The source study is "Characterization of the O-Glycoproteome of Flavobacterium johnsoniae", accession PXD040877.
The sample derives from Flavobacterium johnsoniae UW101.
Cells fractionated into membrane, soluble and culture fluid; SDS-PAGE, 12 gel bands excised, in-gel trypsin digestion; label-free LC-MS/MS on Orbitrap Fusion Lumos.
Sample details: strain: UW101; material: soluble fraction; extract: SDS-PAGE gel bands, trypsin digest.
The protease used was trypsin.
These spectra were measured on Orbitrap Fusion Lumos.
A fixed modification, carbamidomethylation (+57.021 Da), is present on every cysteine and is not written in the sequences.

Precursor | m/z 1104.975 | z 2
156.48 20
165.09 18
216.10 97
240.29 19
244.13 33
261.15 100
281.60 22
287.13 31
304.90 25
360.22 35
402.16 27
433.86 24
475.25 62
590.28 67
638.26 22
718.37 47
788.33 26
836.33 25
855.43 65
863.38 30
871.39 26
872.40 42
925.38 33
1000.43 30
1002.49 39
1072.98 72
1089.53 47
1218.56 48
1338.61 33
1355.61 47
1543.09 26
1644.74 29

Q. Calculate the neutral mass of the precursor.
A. Take the m/z, subtract 1.00728, multiply what remains by 2, and you get 2207.935 Da.

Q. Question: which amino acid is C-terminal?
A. Lysine, i.e. K.

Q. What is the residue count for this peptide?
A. 19 residues long.

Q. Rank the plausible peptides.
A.
- TNADTGFM[Oxidation]HESFHKDDVNK	99%

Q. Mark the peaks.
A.
- b2, 216.10
- y2-NH3, 244.13
- y2, 261.15
- b3, 287.13
- y3, 360.22
- b4, 402.16
- y4, 475.25
- y5, 590.28
- y6, 718.37
- y7, 855.43
- b16^2+, 925.38
- y8, 1002.49
- p-CH4SO^2+, 1072.98
- y9, 1089.53
- y10, 1218.56
- y11-NH3, 1338.61
- y11, 1355.61